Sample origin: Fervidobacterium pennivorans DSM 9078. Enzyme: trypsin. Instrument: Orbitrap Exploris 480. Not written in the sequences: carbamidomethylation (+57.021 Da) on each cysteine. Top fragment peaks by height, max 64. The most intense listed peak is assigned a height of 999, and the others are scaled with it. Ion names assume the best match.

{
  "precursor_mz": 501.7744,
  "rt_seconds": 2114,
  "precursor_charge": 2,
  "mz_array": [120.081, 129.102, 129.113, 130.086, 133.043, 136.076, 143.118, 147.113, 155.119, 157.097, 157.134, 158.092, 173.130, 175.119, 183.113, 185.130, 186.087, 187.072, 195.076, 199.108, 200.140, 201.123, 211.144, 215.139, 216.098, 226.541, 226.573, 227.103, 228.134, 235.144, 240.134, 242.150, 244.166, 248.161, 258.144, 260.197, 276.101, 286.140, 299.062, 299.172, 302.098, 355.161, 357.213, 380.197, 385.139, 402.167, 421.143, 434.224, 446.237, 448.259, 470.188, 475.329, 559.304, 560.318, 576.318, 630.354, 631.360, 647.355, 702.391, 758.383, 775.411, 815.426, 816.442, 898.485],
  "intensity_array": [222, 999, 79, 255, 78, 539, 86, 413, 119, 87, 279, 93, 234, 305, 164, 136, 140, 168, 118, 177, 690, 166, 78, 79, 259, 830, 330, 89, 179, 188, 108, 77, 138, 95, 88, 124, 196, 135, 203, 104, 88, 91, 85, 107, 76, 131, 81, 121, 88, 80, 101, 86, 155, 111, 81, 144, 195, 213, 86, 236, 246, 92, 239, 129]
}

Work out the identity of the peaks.
y_1-H2O at 129.102, y_1-NH3 at 130.086, y_1 at 147.113, a_2 at 200.140, b_2 at 228.134, y_2 at 260.197, y_4 at 448.259, y_5 at 576.318, y_6 at 647.355, y_7-NH3 at 758.383, y_7 at 775.411

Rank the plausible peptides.
NLQAQGMLK
Probability: 99%

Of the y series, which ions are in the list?
y1, y2, y4, y5, y6 and y7.